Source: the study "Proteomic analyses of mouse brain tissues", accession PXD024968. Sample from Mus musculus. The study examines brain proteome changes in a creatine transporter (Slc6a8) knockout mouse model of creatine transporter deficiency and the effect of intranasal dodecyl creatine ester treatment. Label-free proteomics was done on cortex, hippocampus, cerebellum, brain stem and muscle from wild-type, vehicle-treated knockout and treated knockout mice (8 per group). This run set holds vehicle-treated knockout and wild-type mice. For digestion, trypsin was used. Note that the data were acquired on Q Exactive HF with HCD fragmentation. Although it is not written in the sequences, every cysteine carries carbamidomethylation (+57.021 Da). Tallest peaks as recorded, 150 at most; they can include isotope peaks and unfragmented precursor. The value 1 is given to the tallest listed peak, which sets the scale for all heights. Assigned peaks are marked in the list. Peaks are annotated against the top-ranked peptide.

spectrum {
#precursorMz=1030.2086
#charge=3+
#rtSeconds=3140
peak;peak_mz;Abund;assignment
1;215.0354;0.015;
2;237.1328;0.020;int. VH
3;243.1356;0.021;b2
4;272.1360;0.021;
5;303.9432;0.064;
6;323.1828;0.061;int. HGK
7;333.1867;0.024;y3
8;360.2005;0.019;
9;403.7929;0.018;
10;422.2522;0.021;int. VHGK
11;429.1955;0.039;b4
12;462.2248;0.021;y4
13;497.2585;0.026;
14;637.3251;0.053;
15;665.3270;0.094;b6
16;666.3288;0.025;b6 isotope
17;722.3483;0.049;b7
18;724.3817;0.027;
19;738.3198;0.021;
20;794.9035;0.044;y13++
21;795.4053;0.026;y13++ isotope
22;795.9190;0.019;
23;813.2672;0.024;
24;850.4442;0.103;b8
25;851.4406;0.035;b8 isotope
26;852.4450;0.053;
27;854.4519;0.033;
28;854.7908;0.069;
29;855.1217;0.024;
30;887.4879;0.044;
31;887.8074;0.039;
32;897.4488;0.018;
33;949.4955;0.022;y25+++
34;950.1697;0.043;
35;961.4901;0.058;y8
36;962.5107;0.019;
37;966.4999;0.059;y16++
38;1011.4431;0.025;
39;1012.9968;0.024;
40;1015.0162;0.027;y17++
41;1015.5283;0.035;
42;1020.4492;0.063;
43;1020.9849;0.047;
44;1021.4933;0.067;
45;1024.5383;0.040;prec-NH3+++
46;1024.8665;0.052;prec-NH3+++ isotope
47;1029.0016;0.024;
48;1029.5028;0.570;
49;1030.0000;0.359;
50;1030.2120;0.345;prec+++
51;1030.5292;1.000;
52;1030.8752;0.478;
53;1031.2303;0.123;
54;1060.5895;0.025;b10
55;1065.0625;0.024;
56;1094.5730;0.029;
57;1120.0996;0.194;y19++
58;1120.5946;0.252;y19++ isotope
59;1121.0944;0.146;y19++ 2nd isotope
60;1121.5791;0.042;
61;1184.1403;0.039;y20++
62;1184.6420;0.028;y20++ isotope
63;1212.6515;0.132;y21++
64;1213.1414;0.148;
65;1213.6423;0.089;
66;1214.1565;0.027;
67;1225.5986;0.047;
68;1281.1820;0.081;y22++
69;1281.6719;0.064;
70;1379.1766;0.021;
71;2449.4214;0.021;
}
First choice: LEADVHGKPLPTIEWLRGDKEIEESAR
Estimated probability: 90%
Mods: none | Calculated mass: 3087.5989 Da | Backbone bonds with an ion: 12 of 26 | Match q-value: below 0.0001 | From protein: Titin (Ttn, A2ASS6) | Location: 25434-25460 | Organism: Mus musculus